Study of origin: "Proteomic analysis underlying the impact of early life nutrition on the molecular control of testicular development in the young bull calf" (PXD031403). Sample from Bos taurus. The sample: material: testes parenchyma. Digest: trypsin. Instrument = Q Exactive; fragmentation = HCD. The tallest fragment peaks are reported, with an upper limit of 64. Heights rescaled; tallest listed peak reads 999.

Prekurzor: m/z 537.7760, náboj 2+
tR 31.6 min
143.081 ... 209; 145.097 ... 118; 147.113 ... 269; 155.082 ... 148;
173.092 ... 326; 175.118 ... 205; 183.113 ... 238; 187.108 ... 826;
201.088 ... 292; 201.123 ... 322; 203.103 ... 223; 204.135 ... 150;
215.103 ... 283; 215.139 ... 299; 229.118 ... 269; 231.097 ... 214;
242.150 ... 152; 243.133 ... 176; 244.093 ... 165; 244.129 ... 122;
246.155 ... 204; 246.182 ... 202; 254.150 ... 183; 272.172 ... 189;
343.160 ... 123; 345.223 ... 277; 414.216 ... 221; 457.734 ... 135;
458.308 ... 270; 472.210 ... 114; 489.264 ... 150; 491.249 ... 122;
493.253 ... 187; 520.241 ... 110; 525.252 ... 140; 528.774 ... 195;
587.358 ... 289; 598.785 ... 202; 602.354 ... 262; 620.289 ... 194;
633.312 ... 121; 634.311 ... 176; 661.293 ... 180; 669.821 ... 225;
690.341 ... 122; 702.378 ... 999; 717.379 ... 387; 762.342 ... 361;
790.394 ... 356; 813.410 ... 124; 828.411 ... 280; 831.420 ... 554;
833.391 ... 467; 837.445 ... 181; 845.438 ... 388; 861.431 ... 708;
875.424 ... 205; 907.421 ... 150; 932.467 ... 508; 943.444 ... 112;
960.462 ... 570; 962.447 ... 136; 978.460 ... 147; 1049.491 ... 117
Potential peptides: {"AATEDELVAR": "99%"}
Mods: none; Elemental formula: C44H75N13O18; Precursor mass error: +2.0 ppm; Share of listed intensity explained: 24%; Backbone bonds with an ion: 7 of 9; From protein: Nesprin-3 (SYNE3, A0AAA9SDZ4); Organism: Bos taurus; Observed mass: 1073.537 Da; Residues the ladder does not order: D5-E6
Fragment annotation: b(2) = 143.08, y(1) = 175.12, b(3) = 244.13, y(2) = 246.16, y(3) = 345.22, y(8)-H2O++ = 457.73, y(4) = 458.31, y(9)-H2O++ = 493.25, precursor-H2O++ = 528.77, y(6) = 702.38, y(7)-H2O = 813.41, y(7) = 831.42, y(8) = 932.47